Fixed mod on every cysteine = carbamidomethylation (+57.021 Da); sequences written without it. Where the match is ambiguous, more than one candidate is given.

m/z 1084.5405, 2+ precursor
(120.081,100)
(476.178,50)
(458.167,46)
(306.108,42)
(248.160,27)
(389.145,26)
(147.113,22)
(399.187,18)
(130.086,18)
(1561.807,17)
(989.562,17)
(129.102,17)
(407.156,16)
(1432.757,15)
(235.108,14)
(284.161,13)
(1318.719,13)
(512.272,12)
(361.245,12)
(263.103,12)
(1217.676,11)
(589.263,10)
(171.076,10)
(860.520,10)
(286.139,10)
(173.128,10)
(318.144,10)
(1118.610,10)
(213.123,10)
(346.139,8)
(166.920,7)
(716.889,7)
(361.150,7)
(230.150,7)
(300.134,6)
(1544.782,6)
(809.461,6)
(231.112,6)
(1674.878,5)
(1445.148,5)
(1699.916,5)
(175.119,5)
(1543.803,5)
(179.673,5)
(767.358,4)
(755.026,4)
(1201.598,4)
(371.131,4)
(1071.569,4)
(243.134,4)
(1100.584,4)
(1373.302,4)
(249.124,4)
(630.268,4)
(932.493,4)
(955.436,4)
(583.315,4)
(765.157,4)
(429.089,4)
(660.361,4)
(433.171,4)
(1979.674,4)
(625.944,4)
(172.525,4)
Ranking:
  [+43.0058]-DFTSLENTVEERLTELTK, very high, 99%
Precursor error: +0.9 ppm; Intensity explained: 62%; Backbone bonds with an ion: 13 of 17; Taxon: Homo sapiens; Precursor neutral mass: 2167.066 Da; Order not shown by the fragments: D1-F2, R12-E15
Peak annotations:
(120.081,100) imm(F)
(476.178,50) b4-H2O
(458.167,46) none
(306.108,42) b2
(248.160,27) y2
(389.145,26) b3-H2O
(147.113,22) y1
(399.187,18) none
(130.086,18) y1-NH3
(1561.807,17) y13
(989.562,17) y8
(129.102,17) y1-H2O
(407.156,16) b3
(1432.757,15) y12
(235.108,14) none
(284.161,13) none
(1318.719,13) y11
(512.272,12) none
(361.245,12) y3
(263.103,12) none
(1217.676,11) y10
(589.263,10) b5-H2O
(171.076,10) none
(860.520,10) y7
(286.139,10) none
(173.128,10) none
(318.144,10) none
(1118.610,10) y9
(213.123,10) none
(346.139,8) none
(166.920,7) none
(716.889,7) y12++
(361.150,7) none
(230.150,7) y2-H2O
(300.134,6) none
(1544.782,6) y13-NH3
(809.461,6) none
(231.112,6) FT-H2O internal
(1674.878,5) y14
(1445.148,5) none
(1699.916,5) none
(175.119,5) none
(1543.803,5) y13-H2O
(179.673,5) none
(767.358,4) none
(755.026,4) none
(1201.598,4) none
(371.131,4) none
(1071.569,4) none
(243.134,4) LE internal
(1100.584,4) y9-H2O
(1373.302,4) none
(249.124,4) FT internal
(630.268,4) none
(932.493,4) none
(955.436,4) none
(583.315,4) none
(765.157,4) none
(429.089,4) none
(660.361,4) none
(433.171,4) none
(1979.674,4) none
(625.944,4) none
(172.525,4) none

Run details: This one is from Homo sapiens. Sample details: clinical group: histologically normal; time: fetal; material: ovary; extract: basic reversed-phase peptide fractionation; method: basic reversed-phase fractionation, LTQ Orbitrap Velos; fraction: 23. Digestion protease: trypsin. Method used for fragmentation: HCD.